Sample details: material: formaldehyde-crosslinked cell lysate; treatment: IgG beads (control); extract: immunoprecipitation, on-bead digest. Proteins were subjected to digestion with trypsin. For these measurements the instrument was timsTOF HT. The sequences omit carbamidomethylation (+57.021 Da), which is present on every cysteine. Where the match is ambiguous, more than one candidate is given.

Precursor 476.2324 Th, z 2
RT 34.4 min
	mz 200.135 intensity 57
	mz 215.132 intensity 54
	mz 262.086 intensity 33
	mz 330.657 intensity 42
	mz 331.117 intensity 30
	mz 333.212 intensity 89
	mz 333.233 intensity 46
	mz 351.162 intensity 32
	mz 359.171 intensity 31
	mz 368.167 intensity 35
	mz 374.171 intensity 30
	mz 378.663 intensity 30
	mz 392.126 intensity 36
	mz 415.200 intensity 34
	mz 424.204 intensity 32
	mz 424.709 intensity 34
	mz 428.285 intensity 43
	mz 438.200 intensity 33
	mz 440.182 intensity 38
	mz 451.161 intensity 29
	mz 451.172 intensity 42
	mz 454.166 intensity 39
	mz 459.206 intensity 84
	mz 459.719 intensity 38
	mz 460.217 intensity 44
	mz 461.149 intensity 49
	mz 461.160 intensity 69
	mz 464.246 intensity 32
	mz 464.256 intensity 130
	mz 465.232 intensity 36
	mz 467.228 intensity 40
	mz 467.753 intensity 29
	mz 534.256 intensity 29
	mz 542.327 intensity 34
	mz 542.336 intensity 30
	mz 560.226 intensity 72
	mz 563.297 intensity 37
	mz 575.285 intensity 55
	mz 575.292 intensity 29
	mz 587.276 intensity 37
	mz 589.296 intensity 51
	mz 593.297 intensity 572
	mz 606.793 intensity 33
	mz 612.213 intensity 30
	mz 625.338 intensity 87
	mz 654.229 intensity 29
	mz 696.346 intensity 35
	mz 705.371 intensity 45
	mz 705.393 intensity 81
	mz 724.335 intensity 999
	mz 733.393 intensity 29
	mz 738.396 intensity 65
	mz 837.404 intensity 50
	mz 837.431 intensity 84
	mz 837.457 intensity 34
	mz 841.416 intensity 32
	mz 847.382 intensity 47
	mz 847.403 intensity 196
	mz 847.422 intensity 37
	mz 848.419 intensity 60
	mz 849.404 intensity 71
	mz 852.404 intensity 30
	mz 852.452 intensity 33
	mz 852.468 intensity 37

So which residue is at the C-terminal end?
Lysine [K].

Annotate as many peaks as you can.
[(333.212, "y3"), (464.256, "y4"), (593.297, "y5"), (724.335, "y6"), (837.431, "y7"), (359.171, "b3"), (575.285, "y5-H2O"), (467.228, "p-H2O^2+")]

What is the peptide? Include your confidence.
NLMEMSVK
Match confidence: 0.99